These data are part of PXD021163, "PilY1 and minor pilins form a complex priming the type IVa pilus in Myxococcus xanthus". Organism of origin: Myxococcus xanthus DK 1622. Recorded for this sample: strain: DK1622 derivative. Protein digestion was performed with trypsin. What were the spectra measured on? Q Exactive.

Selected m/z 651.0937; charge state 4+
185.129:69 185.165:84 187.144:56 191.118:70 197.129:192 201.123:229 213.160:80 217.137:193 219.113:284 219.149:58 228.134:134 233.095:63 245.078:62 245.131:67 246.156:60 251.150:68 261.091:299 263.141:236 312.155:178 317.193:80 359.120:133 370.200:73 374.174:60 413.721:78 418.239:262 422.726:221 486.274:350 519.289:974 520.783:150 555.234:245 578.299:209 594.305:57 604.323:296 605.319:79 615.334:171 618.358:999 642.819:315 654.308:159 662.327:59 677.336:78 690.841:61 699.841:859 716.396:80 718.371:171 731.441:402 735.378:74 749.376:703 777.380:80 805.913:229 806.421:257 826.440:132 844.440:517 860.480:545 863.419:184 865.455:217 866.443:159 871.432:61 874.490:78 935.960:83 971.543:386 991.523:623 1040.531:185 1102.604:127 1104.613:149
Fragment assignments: y2 = 246.156; y3 = 317.193; y4 = 418.239; y5 = 519.289; y6 = 618.358; y7 = 731.441; y8 = 860.480; y9 = 991.523; y10 = 1104.613; b2 = 251.150; b5 = 615.334; b7 = 844.440; b7^2 = 422.726; b9^2 = 520.783; b10^2 = 578.299; b11^2 = 642.819; b12^2 = 699.841; b13^2 = 749.376; b14^2 = 805.913; b15^2 = 871.432; b16^2 = 935.960; b3-18 = 370.200; b7-18 = 826.440; b7-18^2 = 413.721; b12-18^2 = 690.841; int(VL-28) = 185.165; int(PV) = 197.129; int(VT) = 201.123; int(VL) = 213.160; int(LM-28) = 217.137; int(QV) = 228.134; int(ME-28) = 233.095; int(DE) = 245.078; int(LM) = 245.131; int(ME) = 261.091; int(PVD) = 312.155; int(DEN) = 359.120; int(LME) = 374.174; int(PVDENV) = 654.308; b14^2 M+1 = 806.421
Best hit: HLHQVTQPVDENVLMELVTTAAR (confidence 0.99)
Modifications: none
Monoisotopic mass: 2600.3381 Da
Error: +2.9 ppm
Precursor neutral mass: 2600.346 Da
Order taken from the database: H1-L2, H3-V5, T6-Q7, P8-V9, A22-R23